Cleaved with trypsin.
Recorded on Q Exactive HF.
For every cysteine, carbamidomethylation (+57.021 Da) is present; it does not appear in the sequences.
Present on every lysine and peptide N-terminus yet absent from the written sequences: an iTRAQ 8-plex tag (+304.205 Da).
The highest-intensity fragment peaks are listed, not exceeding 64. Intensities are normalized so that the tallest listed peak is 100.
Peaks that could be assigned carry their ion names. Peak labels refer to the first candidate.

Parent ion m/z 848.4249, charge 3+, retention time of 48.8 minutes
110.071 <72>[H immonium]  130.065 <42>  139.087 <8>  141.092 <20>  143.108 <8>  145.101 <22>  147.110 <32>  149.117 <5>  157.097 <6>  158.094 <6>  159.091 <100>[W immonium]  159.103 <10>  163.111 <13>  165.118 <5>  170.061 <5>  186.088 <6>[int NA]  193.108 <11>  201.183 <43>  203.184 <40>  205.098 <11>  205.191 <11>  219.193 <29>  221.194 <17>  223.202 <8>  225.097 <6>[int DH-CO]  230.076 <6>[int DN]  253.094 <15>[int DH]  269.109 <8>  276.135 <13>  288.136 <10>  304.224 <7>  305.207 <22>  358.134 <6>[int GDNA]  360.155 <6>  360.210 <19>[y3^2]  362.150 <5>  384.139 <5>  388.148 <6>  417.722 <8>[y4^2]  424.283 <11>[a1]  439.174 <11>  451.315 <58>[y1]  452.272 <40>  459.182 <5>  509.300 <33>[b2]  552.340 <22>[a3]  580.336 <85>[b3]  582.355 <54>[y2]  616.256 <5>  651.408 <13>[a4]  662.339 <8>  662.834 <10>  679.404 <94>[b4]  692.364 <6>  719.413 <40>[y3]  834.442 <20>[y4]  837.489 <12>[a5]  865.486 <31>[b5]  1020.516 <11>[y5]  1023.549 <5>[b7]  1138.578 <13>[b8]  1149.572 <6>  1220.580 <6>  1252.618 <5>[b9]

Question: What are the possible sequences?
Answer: FGAVWTGDNAAEWDHMK
Conf.: near certain, 99%

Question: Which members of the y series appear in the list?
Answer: y1, y2, y3, y4 and y5.

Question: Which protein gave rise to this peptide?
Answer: Neutral alpha-glucosidase AB (GANAB, A0A452FP43), residues 633 to 649; number of other genes with the same peptide: 2.

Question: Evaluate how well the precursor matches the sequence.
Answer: Calc. m/z 848.4248, error +0.2 ppm.

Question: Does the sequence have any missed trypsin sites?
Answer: Zero.